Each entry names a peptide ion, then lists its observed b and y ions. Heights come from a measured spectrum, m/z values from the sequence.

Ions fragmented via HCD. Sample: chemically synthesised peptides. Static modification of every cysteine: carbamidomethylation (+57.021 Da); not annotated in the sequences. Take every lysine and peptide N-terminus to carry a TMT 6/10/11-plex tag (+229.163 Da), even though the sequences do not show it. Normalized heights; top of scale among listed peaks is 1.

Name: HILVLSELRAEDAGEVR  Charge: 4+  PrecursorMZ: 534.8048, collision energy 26
mz 175.119 intens 0.10 y1; mz 184.118 intens 0.02 b1++; mz 240.660 intens 0.10 b2++; mz 274.187 intens 0.24 y2; mz 297.202 intens 0.29 b3++; mz 346.736 intens 0.15 b4++; mz 367.229 intens 0.59 b1; mz 403.230 intens 0.03 y3
mz 460.251 intens 0.04 y4; mz 480.313 intens 0.75 b2; mz 501.752 intens 0.01 y9++; mz 531.289 intens 0.27 y5; mz 535.977 intens 0.09 b12+++; mz 558.294 intens 0.26 y10++; mz 593.397 intens 0.50 b3; mz 622.815 intens 0.15 y11++
mz 646.315 intens 0.04 y6; mz 666.331 intens 0.96 y12++; mz 692.466 intens 0.25 b4; mz 722.873 intens 1.00 y13++; mz 772.407 intens 0.67 y14++; mz 775.358 intens 0.02 y7; mz 803.462 intens 0.01 b12++; mz 805.550 intens 0.01 b5
mz 828.949 intens 0.12 y15++; mz 846.395 intens 0.06 y8; mz 867.491 intens 0.02 b14++

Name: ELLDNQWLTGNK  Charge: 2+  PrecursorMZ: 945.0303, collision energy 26
mz 547.340 intens 0.33 y3; mz 648.388 intens 0.67 y4; mz 700.408 intens 1.00 b4; mz 761.472 intens 0.33 y5; mz 1189.653 intens 1.00 y8

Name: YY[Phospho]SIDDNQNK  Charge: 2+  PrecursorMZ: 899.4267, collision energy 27
mz 376.276 intens 0.35 y1; mz 393.234 intens 0.29 b1; mz 490.319 intens 0.19 y2; mz 618.377 intens 0.10 y3; mz 636.263 intens 0.19 b2; mz 723.295 intens 0.09 b3; mz 732.420 intens 1.00 y4; mz 836.379 intens 0.20 b4
mz 847.447 intens 0.63 y5; mz 951.406 intens 0.68 b5; mz 962.474 intens 0.17 y6; mz 1066.433 intens 0.66 b6; mz 1075.558 intens 0.05 y7; mz 1162.590 intens 0.14 y8; mz 1180.476 intens 0.08 b7; mz 1308.535 intens 0.06 b8
mz 1405.620 intens 0.11 y9; mz 1422.578 intens 0.07 b9

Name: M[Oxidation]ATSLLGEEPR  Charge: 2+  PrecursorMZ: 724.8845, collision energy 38
mz 175.119 intens 0.17 y1; mz 272.172 intens 1.00 y2; mz 377.206 intens 0.05 b1; mz 401.214 intens 0.08 y3; mz 448.243 intens 0.01 b2; mz 530.257 intens 0.01 y4; mz 549.290 intens 0.01 b3; mz 587.278 intens 0.04 y5
mz 636.322 intens 0.03 b4; mz 700.362 intens 0.03 y6; mz 749.406 intens 0.03 b5; mz 813.446 intens 0.03 y7; mz 862.491 intens 0.01 b6; mz 900.479 intens 0.09 y8; mz 1001.526 intens 0.05 y9; mz 1072.563 intens 0.09 y10

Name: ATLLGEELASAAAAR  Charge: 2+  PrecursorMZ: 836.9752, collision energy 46
mz 175.119 intens 0.85 y1; mz 246.156 intens 0.11 y2; mz 301.207 intens 0.80 b1; mz 317.193 intens 0.11 y3; mz 388.230 intens 0.13 y4; mz 402.255 intens 1.00 b2; mz 459.267 intens 0.12 y5; mz 515.339 intens 0.62 b3
mz 546.299 intens 0.11 y6; mz 617.337 intens 0.12 y7; mz 628.423 intens 0.46 b4; mz 685.445 intens 0.33 b5; mz 730.421 intens 0.22 y8; mz 814.487 intens 0.42 b6; mz 859.463 intens 0.14 y9; mz 943.530 intens 0.57 b7
mz 988.506 intens 0.04 y10; mz 1045.527 intens 0.17 y11; mz 1056.614 intens 0.06 b8; mz 1127.651 intens 0.03 b9; mz 1158.611 intens 0.09 y12; mz 1214.683 intens 0.01 b10; mz 1271.695 intens 0.05 y13; mz 1372.743 intens 0.04 y14

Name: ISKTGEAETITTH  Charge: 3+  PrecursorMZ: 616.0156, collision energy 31
mz 156.077 intens 1.00 y1; mz 257.124 intens 0.38 y2; mz 343.254 intens 0.06 b1; mz 358.172 intens 0.19 y3; mz 394.276 intens 0.01 b3++; mz 444.800 intens 0.03 b4++; mz 471.256 intens 0.01 y4; mz 473.310 intens 0.01 b5++
mz 537.832 intens 0.12 b6++; mz 572.304 intens 0.06 y5; mz 573.350 intens 0.10 b7++; mz 637.871 intens 0.43 b8++; mz 688.395 intens 0.75 b9++; mz 744.937 intens 0.54 b10++; mz 752.396 intens 0.03 y12++; mz 795.461 intens 0.49 b11++
mz 845.985 intens 0.28 b12++

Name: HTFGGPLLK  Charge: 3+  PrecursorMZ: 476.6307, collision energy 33
mz 234.642 intens 0.04 b2++; mz 245.184 intens 0.01 y2++; mz 308.176 intens 0.02 b3++; mz 336.687 intens 0.09 b4++; mz 350.252 intens 0.15 y4++; mz 365.198 intens 0.39 b5++; mz 367.229 intens 0.15 b1; mz 376.276 intens 0.82 y1
mz 413.724 intens 0.22 b6++; mz 468.277 intens 0.16 b2; mz 470.266 intens 0.05 b7++; mz 489.360 intens 1.00 y2; mz 602.444 intens 0.31 y3; mz 615.345 intens 0.06 b3; mz 672.367 intens 0.11 b4; mz 699.497 intens 0.09 y4
mz 729.388 intens 0.62 b5; mz 756.518 intens 0.02 y5; mz 813.540 intens 0.06 y6; mz 939.525 intens 0.03 b7

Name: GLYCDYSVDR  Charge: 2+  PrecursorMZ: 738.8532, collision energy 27
mz 175.119 intens 1.00 y1; mz 287.192 intens 0.11 b1; mz 290.146 intens 0.04 y2; mz 389.214 intens 0.02 y3; mz 400.276 intens 0.18 b2; mz 476.246 intens 0.04 y4; mz 563.339 intens 0.11 b3; mz 639.310 intens 0.84 y5
mz 723.370 intens 0.06 b4; mz 754.337 intens 0.03 y6; mz 838.397 intens 0.64 b5; mz 914.367 intens 0.04 y7; mz 1001.460 intens 0.06 b6; mz 1077.431 intens 0.05 y8; mz 1088.492 intens 0.06 b7; mz 1187.560 intens 0.03 b8
mz 1190.515 intens 0.02 y9; mz 1302.587 intens 0.20 b9

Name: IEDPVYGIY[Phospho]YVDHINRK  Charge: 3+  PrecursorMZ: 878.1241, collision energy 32
mz 323.714 intens 0.01 y3++; mz 343.254 intens 0.14 b1; mz 376.276 intens 0.15 y1; mz 380.256 intens 0.03 y4++; mz 448.785 intens 1.00 y5++; mz 472.297 intens 0.11 b2; mz 506.298 intens 0.07 y6++; mz 555.833 intens 0.01 y7++
mz 587.324 intens 0.72 b3; mz 637.364 intens 0.02 y8++; mz 646.420 intens 0.02 y3; mz 684.377 intens 0.02 b4; mz 758.879 intens 0.02 y9++; mz 783.445 intens 0.10 b5; mz 815.421 intens 0.02 y10++; mz 843.932 intens 0.10 y11++
mz 896.563 intens 0.07 y5; mz 925.464 intens 0.09 y12++; mz 946.508 intens 0.09 b6; mz 1003.530 intens 0.03 b7; mz 1023.524 intens 0.40 y14++; mz 1081.038 intens 0.03 y15++; mz 1116.614 intens 0.03 b8; mz 1145.559 intens 0.03 y16++
mz 1516.751 intens 0.02 y9; mz 1736.802 intens 0.06 b12

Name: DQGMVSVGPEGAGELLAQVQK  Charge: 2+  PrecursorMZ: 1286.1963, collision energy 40
mz 345.197 intens 0.46 b1; mz 376.276 intens 0.51 y1; mz 473.256 intens 0.29 b2; mz 504.334 intens 0.48 y2; mz 530.277 intens 0.48 b3; mz 603.403 intens 0.33 y3; mz 661.318 intens 1.00 b4; mz 731.461 intens 0.27 y4
mz 760.386 intens 0.74 b5; mz 802.498 intens 0.35 y5; mz 847.418 intens 0.71 b6; mz 915.582 intens 0.15 y6; mz 946.487 intens 0.36 b7; mz 1003.508 intens 0.30 b8; mz 1028.667 intens 0.12 y7; mz 1214.731 intens 0.11 y9
mz 1229.603 intens 0.08 b10; mz 1342.789 intens 0.10 y11; mz 1357.662 intens 0.03 b12; mz 1543.726 intens 0.05 b14; mz 1568.885 intens 0.07 y13; mz 1625.906 intens 0.10 y14; mz 1812.006 intens 0.03 y16

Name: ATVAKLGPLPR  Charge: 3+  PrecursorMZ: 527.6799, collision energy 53
mz 175.119 intens 0.69 y1; mz 193.132 intens 0.01 y3++; mz 272.172 intens 0.58 y2; mz 301.207 intens 0.64 b1; mz 385.256 intens 0.07 y3; mz 402.255 intens 0.74 b2; mz 465.313 intens 1.00 b5++; mz 482.309 intens 0.14 y4
mz 501.323 intens 0.57 b3; mz 521.855 intens 0.19 b6++; mz 539.330 intens 0.22 y5; mz 540.858 intens 0.01 y8++; mz 550.366 intens 0.22 b7++; mz 572.361 intens 0.38 b4; mz 590.392 intens 0.11 y9++; mz 652.414 intens 0.11 y6
mz 1080.709 intens 0.03 y8

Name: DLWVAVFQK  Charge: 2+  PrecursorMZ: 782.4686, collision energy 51
mz 345.197 intens 1.00 b1; mz 376.276 intens 0.09 y1; mz 458.281 intens 0.40 b2; mz 504.334 intens 0.03 y2; mz 644.361 intens 0.22 b3; mz 651.403 intens 0.03 y3; mz 743.429 intens 0.08 b4; mz 814.466 intens 0.04 b5

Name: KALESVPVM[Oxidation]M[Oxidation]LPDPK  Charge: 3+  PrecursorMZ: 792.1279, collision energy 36
mz 237.168 intens 0.01 y2++; mz 343.208 intens 0.03 y4++; mz 376.276 intens 0.04 y1; mz 386.278 intens 0.02 b3++; mz 450.800 intens 0.08 b4++; mz 473.328 intens 1.00 y2; mz 494.316 intens 0.22 b5++; mz 543.850 intens 0.27 b6++
mz 587.428 intens 0.03 b1; mz 588.355 intens 0.03 y3; mz 592.376 intens 0.06 b7++; mz 641.910 intens 0.12 b8++; mz 644.846 intens 0.01 y9++; mz 658.465 intens 0.02 b2; mz 685.408 intens 0.29 y4; mz 715.428 intens 0.10 b9++
mz 771.549 intens 0.02 b3; mz 788.946 intens 0.03 b10++; mz 798.492 intens 0.03 y5; mz 900.592 intens 0.08 b4; mz 945.528 intens 0.01 y6; mz 987.624 intens 0.18 b5; mz 1086.692 intens 0.21 b6; mz 1282.813 intens 0.03 b8